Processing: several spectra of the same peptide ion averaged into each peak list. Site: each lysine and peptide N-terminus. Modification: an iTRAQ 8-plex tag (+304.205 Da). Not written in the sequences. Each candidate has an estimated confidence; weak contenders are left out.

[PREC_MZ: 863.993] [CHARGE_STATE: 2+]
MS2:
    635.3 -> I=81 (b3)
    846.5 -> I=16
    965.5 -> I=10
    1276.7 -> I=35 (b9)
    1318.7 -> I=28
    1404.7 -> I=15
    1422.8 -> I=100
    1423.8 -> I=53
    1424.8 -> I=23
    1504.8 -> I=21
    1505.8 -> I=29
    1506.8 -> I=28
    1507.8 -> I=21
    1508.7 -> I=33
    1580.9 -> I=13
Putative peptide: NTDVTEAIQK, low

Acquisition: Origin (species): Arabidopsis thaliana. MS2 fragmentation method: CID. Fragment tolerance: 0.5 m/z.